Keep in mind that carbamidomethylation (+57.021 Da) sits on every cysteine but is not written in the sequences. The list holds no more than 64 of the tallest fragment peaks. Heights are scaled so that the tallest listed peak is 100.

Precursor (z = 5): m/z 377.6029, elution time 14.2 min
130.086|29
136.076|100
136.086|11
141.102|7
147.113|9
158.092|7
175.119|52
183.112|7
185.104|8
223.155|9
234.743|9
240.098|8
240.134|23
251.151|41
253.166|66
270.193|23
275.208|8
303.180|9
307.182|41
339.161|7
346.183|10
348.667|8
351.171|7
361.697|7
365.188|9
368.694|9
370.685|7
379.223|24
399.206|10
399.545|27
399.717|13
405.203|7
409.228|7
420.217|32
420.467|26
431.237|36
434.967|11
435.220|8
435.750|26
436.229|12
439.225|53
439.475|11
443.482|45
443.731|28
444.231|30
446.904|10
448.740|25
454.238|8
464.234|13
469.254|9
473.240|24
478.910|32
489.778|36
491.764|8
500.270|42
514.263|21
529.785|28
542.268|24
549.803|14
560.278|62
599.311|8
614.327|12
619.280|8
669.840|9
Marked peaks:
- 175.12: y_1 +R
- 303.18: y_2 +Q
- 431.24: y_3 +Q
- 560.28: y_4 +E
- 473.24: y_7(2+) +EQK
- 529.79: y_8(2+) +L
- 399.21: y_9(3+) +H
- 270.19: b_2 +LR
- 399.55: b_9(3+)
- 158.09: y_1-17
- 542.27: y_4-18
- 399.72: y_6-18(2+)
- 464.23: y_7-18(2+)
- 253.17: b_2-17
- 405.20: b_6-17(2+)
- 514.26: int(QKEQ)
- 136.08: Y immonium
Putative IDs:
1. LRYQQHLEQKEQQR	confident
Formula: C80H130N28O25
Theoretical neutral mass: 1882.9762 Da
Precursor error: +1.0 ppm
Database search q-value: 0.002
Neutral mass: 1882.978 Da
Residues the ladder does not order: L1-R2, Y3-Q5, E8-Q9

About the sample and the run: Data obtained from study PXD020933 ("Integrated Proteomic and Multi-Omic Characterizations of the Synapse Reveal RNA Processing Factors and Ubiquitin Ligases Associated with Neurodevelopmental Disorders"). Species listed for the study: Homo sapiens and Mus musculus. Sample conditions: strain: hiPSC-derived induced neurons; material: induced neurons; time: 3 weeks; extract: postsynaptic density fraction. Enzymatic digestion was performed using trypsin. MS instrument: Q Exactive | fragmentation: HCD.